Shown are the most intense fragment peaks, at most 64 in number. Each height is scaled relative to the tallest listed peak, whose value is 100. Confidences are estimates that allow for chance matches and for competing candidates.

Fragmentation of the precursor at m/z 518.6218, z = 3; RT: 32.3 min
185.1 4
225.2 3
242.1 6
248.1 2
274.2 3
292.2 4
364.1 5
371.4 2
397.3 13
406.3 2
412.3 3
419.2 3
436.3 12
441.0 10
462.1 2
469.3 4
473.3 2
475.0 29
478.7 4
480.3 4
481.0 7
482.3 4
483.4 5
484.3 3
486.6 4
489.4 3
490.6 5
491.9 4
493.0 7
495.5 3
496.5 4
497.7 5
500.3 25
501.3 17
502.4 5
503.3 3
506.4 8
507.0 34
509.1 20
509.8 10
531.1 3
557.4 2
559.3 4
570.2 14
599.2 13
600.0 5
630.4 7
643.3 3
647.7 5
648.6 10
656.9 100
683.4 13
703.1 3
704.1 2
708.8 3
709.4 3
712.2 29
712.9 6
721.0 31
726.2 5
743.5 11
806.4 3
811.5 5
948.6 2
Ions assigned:
* 185.1 = y1+
* 242.1 = b2+
* 397.3 = y6-H2O++
* 406.3 = y6++
* 436.3 = b7++
* 441.0 = y3+
* 475.0 = y7++
* 557.4 = b9++
* 570.2 = y4+
* 599.2 = y9++
* 656.9 = y10++
* 683.4 = y5+
* 712.2 = y11-H2O++ or y11-NH3++
* 721.0 = y11++
* 743.5 = b6+
* 811.5 = y6+
Leading candidate: IQDK[Label:13C(6)15N(2)]IHQIEQQR[Label:13C(6)15N(4)]
How sure: 0.99
Other contenders: -
Mass error: -0.3 ppm | Intensity explained: 51% | Bonds covered: 9 of 11 | Protein: Bifunctional protein PyrR (pyrR, A6QG99) | Protein positions: 49-60 | Neutral mass: 1552.844 Da | Order not shown by the fragments: K4-I5

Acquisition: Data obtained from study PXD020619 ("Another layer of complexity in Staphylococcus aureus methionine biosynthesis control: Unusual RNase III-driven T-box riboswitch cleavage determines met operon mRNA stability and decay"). Species of origin: Staphylococcus aureus subsp. aureus str. Newman. The proteins underwent trypsin digestion. Fragmentation | CID. Fragment masses are of low resolution, good to about 0.5 m/z.